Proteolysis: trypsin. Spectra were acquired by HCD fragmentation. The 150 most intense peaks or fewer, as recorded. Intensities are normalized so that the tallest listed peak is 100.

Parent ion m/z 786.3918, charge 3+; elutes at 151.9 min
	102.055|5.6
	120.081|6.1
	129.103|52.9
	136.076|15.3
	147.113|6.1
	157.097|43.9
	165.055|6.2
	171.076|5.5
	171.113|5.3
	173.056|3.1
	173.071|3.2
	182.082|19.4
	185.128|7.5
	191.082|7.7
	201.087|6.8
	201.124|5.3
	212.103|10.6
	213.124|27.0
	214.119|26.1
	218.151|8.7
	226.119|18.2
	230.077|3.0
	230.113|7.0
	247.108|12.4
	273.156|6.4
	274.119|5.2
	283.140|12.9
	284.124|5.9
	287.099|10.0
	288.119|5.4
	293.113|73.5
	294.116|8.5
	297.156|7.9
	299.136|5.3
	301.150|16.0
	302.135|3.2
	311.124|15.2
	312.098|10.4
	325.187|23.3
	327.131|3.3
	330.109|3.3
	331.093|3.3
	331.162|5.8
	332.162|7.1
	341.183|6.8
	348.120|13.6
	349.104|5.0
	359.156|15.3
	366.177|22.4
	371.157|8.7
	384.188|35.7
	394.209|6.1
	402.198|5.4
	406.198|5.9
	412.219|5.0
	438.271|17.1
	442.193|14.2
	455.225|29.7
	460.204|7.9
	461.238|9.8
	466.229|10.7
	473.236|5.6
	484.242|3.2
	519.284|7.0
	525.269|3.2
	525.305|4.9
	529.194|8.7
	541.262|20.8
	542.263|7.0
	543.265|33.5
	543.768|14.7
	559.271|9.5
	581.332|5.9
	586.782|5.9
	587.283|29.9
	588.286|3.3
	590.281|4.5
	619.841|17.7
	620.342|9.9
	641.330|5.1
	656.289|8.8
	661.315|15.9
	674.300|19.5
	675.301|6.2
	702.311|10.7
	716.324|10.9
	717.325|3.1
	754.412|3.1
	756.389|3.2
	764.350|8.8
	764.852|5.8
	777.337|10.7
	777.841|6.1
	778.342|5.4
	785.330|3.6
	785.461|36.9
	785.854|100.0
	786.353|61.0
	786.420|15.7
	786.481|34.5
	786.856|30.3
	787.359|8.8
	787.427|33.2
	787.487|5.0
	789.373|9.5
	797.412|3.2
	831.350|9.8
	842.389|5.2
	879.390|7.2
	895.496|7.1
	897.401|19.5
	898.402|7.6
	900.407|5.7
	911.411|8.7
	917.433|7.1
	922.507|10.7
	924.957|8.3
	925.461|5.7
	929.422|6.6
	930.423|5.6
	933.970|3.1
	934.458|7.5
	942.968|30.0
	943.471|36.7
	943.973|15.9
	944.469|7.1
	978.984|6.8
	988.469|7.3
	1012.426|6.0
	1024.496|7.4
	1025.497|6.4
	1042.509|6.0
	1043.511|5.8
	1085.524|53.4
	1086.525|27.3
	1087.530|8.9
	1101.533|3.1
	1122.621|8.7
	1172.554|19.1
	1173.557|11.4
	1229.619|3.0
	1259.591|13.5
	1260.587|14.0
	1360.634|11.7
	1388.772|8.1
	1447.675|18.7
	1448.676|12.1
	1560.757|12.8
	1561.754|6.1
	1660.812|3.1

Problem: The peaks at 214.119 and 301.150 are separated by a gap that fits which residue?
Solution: Observed 87.031, residue mass 87.032, matched to serine (S).

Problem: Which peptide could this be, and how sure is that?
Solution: [Carbamyl]-LGSTAPQVLSTSSPAQQAENEAK
Reliability: 99%

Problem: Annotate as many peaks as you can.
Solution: [(147.113, "y1"), (218.151, "y2"), (461.238, "y4"), (590.281, "y5"), (661.315, "y6"), (331.162, "y6^2"), (789.373, "y7"), (917.433, "y8"), (988.469, "y9"), (1085.524, "y10"), (543.265, "y10^2"), (1172.554, "y11"), (586.782, "y11^2"), (1259.591, "y12"), (1360.634, "y13"), (1447.675, "y14"), (1560.757, "y15"), (942.968, "y18^2"), (157.097, "b1"), (214.119, "b2"), (301.150, "b3"), (402.198, "b4"), (473.236, "b5"), (797.412, "b8"), (201.124, "y2-17"), (900.407, "y8-17"), (933.970, "y18-18^2"), (934.458, "y18-17^2"), (283.140, "b3-18"), (384.188, "b4-18"), (455.225, "b5-18"), (129.103, "a1"), (273.156, "a3"), (297.156, "int. APQ"), (325.187, "int. PQV"), (438.271, "int. PQVL"), (525.305, "int. PQVLS"), (102.055, "imm. E"), (543.768, "y10^2+i"), (943.471, "y18^2+i"), (943.973, "y18^2+2i"), (944.469, "y18^2+3i"), (1086.525, "y10+i"), (1087.530, "y10+2i"), (1173.557, "y11+i"), (1260.587, "y12+i"), (1448.676, "y14+i"), (1561.754, "y15+i")]

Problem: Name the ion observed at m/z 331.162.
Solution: Assignment for m/z 331.162: y6^2, i.e. the last 6 residues (AENEAK), charge 2+.

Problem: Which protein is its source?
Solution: NSFL1 cofactor p47 (NSFL1C, Q9UNZ2), residues 260 to 282.

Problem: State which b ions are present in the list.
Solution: b1, b2, b3, b4, b5 and b8.

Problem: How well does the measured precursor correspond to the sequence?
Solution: The expected m/z is 786.3908, making the error +1.2 ppm.